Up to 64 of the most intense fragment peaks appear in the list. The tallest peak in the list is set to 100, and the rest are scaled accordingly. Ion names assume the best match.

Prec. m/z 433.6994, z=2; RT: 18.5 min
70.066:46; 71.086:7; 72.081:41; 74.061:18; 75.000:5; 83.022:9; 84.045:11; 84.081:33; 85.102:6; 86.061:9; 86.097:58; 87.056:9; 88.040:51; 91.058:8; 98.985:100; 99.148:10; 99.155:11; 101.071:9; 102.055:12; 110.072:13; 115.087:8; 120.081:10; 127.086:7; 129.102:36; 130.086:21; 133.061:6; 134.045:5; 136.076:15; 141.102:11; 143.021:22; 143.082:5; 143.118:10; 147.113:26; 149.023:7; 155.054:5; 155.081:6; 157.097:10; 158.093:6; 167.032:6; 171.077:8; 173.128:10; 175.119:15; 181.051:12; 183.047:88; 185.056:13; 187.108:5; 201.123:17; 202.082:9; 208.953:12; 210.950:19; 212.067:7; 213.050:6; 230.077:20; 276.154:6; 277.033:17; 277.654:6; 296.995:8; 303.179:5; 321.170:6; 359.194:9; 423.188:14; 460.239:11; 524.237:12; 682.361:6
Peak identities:
- 147.113: y1
- 276.154: y2
- 423.188: y3
- 524.237: y4
- 230.077: b2
- 129.102: y1-H2O
- 130.086: y1-NH3
- 359.194: y3-CH4SO
- 460.239: y4-CH4SO
- 212.067: b2-H2O
- 213.050: b2-NH3
- 88.040: a1
- 202.082: a2
- 74.061: immonium T
- 84.045: immonium E-H2O
- 84.081: immonium K-NH3
- 86.097: immonium L/I
- 87.056: immonium N
- 102.055: immonium E
Candidate: DNLTM[Oxidation]EK
Certainty: 85%
Other candidates: none of these - 15%
Modifications: oxidation on M5
Backbone bonds with an ion: 5 of 6
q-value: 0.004
Neutral mass: 865.384 Da
Stretches of unproven order: D1-N2

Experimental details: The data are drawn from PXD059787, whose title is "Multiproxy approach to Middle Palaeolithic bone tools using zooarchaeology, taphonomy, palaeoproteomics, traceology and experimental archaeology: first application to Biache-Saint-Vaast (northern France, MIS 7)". Peptides were generated by digestion with trypsin. The peptide ions were fragmented by HCD.